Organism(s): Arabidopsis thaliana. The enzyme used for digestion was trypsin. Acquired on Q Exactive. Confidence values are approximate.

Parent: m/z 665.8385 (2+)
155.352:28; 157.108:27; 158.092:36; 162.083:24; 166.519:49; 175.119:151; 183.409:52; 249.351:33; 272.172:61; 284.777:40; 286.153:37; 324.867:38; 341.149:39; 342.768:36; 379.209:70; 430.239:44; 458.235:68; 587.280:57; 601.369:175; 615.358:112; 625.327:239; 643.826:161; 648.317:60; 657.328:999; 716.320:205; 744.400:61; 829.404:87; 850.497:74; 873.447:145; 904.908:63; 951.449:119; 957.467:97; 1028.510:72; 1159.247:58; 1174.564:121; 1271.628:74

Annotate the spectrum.
| m/z | ion |
|---|---|
| 175.119 | y1 |
| 615.358 | y5 |
| 744.400 | y6 |
| 873.447 | y7 |
| 1174.564 | y10 |
| 458.235 | b4 |
| 587.280 | b5 |
| 716.320 | b6 |
| 829.404 | b7 |
| 957.467 | b8 |
| 1028.510 | b9 |
| 157.108 | y1-H2O |
| 158.092 | y1-NH3 |
| 286.153 | y2-NH3 |
| 430.239 | a4 |
| 657.328 | prec-NH3^2 |

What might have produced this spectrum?
* RATEEEIQAQR, secure, 99%

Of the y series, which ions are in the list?
y1, y5, y6, y7 and y10.